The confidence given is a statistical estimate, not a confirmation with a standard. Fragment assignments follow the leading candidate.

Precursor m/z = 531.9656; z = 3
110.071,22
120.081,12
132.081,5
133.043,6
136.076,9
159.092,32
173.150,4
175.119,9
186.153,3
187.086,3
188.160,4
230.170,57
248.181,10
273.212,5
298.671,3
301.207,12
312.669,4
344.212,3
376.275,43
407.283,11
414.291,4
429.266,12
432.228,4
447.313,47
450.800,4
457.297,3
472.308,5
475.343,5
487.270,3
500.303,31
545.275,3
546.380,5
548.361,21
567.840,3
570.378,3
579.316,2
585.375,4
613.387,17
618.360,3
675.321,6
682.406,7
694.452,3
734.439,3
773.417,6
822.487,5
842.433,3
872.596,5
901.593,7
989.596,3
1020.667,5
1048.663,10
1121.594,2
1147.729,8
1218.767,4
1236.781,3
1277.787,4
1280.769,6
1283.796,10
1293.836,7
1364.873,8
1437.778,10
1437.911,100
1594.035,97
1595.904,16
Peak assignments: y1 376.275 | y2 447.313 | y3 548.361 | y4 734.439 | b1 301.207 | b2 429.266 | b3 500.303 | b4 613.387 | b5 773.417 | b6-H2O 842.433 | a1 273.212 | a3 472.308 | immonium C(cam) 133.043 | immonium W 159.092 | cleaved tag 230.170
ID: (+229.16)-AQALC(+57.02)SWTAK(+229.16) (prob. 99%)
Mods: a TMT 6/10/11-plex tag on the N-terminus, carbamidomethylation on C5 and a TMT 6/10/11-plex tag on K10; Formula: C65[13C]8H118N16[15N]2O19S; Monoisotopic mass: 1592.8750 Da; Species: Homo sapiens

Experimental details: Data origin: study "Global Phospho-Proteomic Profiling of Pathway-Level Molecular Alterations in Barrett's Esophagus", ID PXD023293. The sample is from Homo sapiens. Experimental condition: material: esophageal biopsy; multiplexed: Barrett's esophagus, paired adjacent normal and non-Barrett's control biopsies. Enzyme used for proteolysis: trypsin. Measurements were performed with Q Exactive HF-X as the instrument. Multiply charged fragments may be listed at their singly charged m/z, since the data were charge-deconvoluted.